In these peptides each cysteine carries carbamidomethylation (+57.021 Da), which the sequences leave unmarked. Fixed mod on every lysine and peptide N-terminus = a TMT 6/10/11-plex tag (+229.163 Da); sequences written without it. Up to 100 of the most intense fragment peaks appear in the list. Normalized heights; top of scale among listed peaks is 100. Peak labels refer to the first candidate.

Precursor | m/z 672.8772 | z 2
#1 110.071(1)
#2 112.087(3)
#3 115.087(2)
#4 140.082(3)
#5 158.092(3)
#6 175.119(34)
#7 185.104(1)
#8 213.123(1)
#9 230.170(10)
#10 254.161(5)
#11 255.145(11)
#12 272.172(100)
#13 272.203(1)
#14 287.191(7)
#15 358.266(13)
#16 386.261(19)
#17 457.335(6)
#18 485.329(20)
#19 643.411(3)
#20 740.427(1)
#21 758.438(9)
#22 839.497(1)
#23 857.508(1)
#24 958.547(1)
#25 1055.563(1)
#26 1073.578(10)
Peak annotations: 175.119 y1, 272.172 y2, 287.191 b1, 386.261 b2, 485.329 b3, 758.438 b5, 857.508 b6, 958.547 b7, 1073.578 b8, 158.092 y1-NH3, 254.161 y2-H2O, 255.145 y2-NH3, 740.427 b5-H2O, 839.497 b6-H2O, 1055.563 b8-H2O, 358.266 a2, 457.335 a3, 112.087 R-NH3 immonium, 230.170 intact tag
Top candidate: GVVWSVTDPR [0.99]
PTMs: only the fixed ones
Molecular formula: C58[13C]4H98N15[15N]O17
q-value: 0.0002
Protein match: Serine/threonine-protein kinase NLK (NLK, Q9UBE8)
Observed mass: 1343.740 Da

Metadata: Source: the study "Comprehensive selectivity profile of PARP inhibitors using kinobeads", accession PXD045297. The sample comes from Homo sapiens. Kinobeads competition pull-down with PARP inhibitors (olaparib, talazoparib, niraparib) in a lysate mix of human cell lines and placenta, in a 9-point dose-response with TMT quantification. The aim is to find kinase off-targets of each inhibitor. Experimental condition: material: lysate mix of HEK293, K-562, HepG2 cells and placenta; method: kinobeads pull-down, TMT labelled. The proteins had been digested by trypsin.